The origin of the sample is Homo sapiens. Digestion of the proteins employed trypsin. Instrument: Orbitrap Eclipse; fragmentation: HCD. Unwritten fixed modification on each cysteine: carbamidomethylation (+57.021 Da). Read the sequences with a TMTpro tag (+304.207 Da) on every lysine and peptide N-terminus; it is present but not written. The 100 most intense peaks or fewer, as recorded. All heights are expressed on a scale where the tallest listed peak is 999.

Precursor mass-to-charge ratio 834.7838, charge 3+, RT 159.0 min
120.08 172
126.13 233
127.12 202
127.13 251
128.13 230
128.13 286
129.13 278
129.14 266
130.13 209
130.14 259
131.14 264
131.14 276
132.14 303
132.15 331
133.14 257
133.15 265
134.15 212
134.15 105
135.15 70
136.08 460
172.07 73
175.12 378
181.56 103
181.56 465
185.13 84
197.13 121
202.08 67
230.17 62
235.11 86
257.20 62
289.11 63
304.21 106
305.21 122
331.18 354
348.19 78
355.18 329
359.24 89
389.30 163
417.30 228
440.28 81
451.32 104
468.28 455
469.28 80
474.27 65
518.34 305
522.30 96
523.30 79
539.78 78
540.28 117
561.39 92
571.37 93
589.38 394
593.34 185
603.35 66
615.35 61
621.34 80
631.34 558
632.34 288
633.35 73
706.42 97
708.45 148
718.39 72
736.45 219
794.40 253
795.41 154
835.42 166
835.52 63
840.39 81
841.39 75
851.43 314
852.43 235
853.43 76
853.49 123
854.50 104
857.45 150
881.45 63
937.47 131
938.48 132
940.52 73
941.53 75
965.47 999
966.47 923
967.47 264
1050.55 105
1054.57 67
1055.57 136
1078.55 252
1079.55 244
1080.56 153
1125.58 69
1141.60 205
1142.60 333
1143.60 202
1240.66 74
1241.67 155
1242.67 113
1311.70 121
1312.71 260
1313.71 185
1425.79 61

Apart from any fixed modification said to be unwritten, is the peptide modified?
No modification to report.

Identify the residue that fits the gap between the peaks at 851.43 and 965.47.
The gap amounts to 114.04; the matching residue is asparagine (N) at residue mass 114.04.

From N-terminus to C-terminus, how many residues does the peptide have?
Residue count: 19.

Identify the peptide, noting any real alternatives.
YYYGNLIAVSNSFLAYAIR (0.99)

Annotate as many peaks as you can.
  120.08 Imm-F
  126.13 reporter ion
  127.12 reporter ion
  127.13 reporter ion
  128.13 reporter ion
  128.13 reporter ion
  129.13 reporter ion
  129.14 reporter ion
  130.13 reporter ion
  130.14 reporter ion
  131.14 reporter ion
  131.14 reporter ion
  132.14 reporter ion
  132.15 reporter ion
  133.14 reporter ion
  133.15 reporter ion
  134.15 reporter ion
  134.15 reporter ion
  135.15 reporter ion
  136.08 Imm-Y
  172.07 internal-GN
  175.12 y1
  185.13 internal-IA
  202.08 internal-SN
  235.11 internal-SF
  289.11 internal-SNS
  305.21 whole tag
  348.19 internal-SFL
  359.24 y3
  440.28 a1
  468.28 b1
  469.28 b1 13C
  522.30 y4
  593.34 y5
  603.35 a2
  631.34 b2
  632.34 b2 13C
  633.35 b2 13C2
  706.42 y6
  794.40 b3
  795.41 b3 13C
  851.43 b4
  852.43 b4 13C
  853.43 b4 13C2
  853.49 y7
  854.50 y7 13C
  937.47 a5
  938.48 a5 13C
  940.52 y8
  941.53 y8 13C
  965.47 b5
  966.47 b5 13C
  967.47 b5 13C2
  1050.55 a6
  1054.57 y9
  1078.55 b6
  1079.55 b6 13C
  1080.56 b6 13C2
  1141.60 y10
  1240.66 y11
  1311.70 y12

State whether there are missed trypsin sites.
None.